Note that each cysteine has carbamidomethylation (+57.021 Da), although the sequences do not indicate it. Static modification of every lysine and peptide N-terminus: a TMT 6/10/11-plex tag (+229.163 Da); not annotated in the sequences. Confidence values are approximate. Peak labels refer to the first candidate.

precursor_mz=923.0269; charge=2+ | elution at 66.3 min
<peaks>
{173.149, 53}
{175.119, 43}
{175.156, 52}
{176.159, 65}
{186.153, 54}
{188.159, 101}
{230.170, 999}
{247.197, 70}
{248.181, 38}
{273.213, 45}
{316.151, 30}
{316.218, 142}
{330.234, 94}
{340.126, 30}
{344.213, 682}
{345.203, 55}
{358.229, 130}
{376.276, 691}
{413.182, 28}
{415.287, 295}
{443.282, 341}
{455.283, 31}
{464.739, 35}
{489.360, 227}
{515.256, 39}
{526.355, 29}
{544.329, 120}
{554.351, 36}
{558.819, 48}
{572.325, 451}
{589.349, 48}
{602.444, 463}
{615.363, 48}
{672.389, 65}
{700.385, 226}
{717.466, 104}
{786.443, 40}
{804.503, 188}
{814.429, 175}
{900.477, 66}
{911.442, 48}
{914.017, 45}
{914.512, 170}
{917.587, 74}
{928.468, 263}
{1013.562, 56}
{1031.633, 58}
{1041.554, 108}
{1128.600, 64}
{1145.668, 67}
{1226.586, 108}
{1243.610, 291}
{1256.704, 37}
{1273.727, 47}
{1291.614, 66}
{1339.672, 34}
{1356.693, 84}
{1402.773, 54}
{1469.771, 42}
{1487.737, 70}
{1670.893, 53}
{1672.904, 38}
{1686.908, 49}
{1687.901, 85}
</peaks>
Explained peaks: 376.276 y1, 489.360 y2, 602.444 y3, 717.466 y4, 804.503 y5, 917.587 y6, 1031.633 y7, 1145.668 y8, 1273.727 y9, 1402.773 y10, 344.213 b1, 443.282 b2, 572.325 b3, 700.385 b4, 814.429 b5, 928.468 b6, 1041.554 b7, 1243.610 b9, 1356.693 b10, 1469.771 b11, 1256.704 y9-NH3, 911.442 b6-NH3, 1226.586 b9-NH3, 1339.672 b10-NH3, 316.218 a1, 415.287 a2, 544.329 a3, 672.389 a4, 900.477 a6, 1013.562 a7, 914.017 prec-H2O 2+, 914.512 prec-NH3 2+, 316.151 LSD internal, 230.170 intact tag
Matches:
  NVEQNNLSDLIK, high
Modified residues: only the fixed ones
Calculated monoisotopic mass: 1844.0409 Da
Precursor error: -0.9 ppm
Intensity explained: 81%
Backbone bonds with an ion: 11 of 11
Order taken from the database: none

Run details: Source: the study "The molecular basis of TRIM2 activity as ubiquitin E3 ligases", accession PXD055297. The study's record names Homo sapiens and Mus musculus. Recorded for this sample: method: TMT isobaric labelling, high pH reversed-phase fractionation, nanoLC-MS/MS DDA; fraction: fraction 11. Digestion enzyme: trypsin. How were the ions fragmented? By HCD.